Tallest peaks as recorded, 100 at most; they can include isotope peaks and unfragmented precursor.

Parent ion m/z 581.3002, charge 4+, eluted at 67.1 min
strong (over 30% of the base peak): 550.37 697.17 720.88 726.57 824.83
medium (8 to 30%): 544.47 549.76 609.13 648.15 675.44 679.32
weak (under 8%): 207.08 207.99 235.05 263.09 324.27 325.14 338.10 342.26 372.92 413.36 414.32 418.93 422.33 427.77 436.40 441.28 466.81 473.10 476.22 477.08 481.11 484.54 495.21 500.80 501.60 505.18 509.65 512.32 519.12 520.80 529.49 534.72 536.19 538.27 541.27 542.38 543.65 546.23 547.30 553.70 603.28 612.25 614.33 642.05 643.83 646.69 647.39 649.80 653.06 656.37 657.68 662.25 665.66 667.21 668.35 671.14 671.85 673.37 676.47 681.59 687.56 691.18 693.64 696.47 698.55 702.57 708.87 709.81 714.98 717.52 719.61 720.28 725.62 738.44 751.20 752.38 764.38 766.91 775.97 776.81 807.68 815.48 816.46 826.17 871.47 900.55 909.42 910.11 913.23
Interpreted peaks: {"263.09": "y2", "726.57": "y12 2+", "775.97": "y13 2+", "824.83": "y14 2+", "909.42": "y16 2+", "697.17": "y19 3+", "235.05": "b2", "505.18": "b5", "675.44": "b7", "207.08": "a2", "550.37": "y14 3+ or b11 2+", "609.13": "b17-NH3 3+ or b17-H2O 3+", "676.47": "b7 13C"}
Top candidate: YAAAKGIPVTQTTKKPWSMDE, probability 0.99
Modifications: none
Calculated monoisotopic mass: 2321.1726 Da
Share of listed intensity explained: 54%
Bonds covered: 6 of 20
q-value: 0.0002
Protein: Argininosuccinate synthase (arg12, O94354)
Precursor neutral mass: 2321.172 Da
Order not fixed by the main ion series: Y1-A2, A3-K5, G6-I7, T10-M19, D20-E21

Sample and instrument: Sampled organism(s): Schizosaccharomyces pombe OY26. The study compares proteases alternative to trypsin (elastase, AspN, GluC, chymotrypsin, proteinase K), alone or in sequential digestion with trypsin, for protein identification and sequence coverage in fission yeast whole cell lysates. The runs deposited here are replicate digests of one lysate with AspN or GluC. Recorded for this sample: strain: oy26; material: whole cell lysate; extract: in-gel digest with GluC. The enzyme used for digestion was Glu-C. The mass spectrometer used was LTQ Orbitrap Elite, with CID as the fragmentation method. Fragment m/z values are accurate only to about 0.5.